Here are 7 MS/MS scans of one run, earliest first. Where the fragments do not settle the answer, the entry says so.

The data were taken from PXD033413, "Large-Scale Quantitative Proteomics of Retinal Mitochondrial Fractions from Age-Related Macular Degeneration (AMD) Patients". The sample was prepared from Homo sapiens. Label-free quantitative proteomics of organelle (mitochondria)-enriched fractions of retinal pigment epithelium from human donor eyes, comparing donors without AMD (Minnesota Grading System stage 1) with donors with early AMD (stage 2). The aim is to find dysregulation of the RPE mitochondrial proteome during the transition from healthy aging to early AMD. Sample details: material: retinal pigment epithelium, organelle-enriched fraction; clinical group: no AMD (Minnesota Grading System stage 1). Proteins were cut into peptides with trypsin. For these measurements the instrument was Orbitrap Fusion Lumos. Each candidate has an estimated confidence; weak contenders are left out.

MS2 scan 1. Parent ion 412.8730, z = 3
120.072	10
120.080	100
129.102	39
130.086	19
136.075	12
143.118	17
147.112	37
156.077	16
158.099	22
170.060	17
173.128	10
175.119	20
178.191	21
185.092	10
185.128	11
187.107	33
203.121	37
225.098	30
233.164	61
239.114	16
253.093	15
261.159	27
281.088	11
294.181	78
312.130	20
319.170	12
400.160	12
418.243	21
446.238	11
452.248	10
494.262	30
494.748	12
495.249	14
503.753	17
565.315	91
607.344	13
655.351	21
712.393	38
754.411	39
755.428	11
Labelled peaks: nothing assigned
Call: no peptide assigned

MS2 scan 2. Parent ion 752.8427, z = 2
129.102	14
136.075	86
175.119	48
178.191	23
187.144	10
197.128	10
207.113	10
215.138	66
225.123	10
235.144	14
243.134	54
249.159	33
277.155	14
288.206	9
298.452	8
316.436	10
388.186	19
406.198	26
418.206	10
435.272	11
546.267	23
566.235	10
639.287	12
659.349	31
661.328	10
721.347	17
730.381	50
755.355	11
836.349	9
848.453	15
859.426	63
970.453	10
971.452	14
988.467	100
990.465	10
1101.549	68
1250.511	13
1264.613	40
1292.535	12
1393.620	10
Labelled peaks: nothing assigned
Call: unknown

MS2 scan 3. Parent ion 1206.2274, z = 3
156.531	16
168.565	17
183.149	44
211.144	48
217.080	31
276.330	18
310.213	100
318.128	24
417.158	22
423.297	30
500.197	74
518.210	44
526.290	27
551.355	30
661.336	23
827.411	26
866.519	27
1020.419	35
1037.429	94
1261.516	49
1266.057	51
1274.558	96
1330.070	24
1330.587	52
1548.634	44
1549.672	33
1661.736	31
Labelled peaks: nothing assigned
Call: unidentified
Seems to contain ions of: EATDTPIVIQPASATETTQLTADSHPSYHTDGFN, 3+, precursor 1205.89. Ions: 518.210 is b5, 827.411 is b8, 1037.429 is y9, 1261.516 is y11, 1548.634 is y14

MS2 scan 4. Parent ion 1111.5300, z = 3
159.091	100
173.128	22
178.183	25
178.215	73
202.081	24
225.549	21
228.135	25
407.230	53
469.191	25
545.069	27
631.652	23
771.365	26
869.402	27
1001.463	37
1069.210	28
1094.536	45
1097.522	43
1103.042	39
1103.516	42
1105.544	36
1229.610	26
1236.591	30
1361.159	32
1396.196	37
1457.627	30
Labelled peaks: nothing assigned
Call: no reliable match

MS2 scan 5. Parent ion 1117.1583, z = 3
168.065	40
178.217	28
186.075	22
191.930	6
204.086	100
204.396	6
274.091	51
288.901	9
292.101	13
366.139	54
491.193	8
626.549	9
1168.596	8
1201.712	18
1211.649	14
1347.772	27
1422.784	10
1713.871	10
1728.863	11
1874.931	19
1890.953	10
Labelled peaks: nothing assigned
Call: no confident match

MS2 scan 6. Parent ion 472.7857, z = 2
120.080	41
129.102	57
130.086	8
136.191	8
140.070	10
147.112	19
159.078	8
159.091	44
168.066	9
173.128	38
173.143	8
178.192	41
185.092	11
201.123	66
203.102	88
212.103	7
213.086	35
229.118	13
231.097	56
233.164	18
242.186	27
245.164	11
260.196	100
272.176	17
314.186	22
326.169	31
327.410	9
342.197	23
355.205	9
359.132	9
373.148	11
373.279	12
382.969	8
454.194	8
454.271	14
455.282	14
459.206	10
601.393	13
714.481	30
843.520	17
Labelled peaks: 260.196 is y2, 201.123 is a2, 129.102 is y1-18, 242.186 is y2-18, 342.197 is b3, 147.112 is y1, 455.282 is b4, 229.118 is b2, 130.086 is y1-17
Call: LDILTELK - likely, 70%

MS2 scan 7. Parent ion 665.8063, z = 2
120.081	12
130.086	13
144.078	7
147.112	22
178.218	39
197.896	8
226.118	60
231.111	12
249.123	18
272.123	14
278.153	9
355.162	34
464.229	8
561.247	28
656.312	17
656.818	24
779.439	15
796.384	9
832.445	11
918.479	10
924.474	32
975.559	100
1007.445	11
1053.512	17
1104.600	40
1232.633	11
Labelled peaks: nothing assigned
Call: unidentified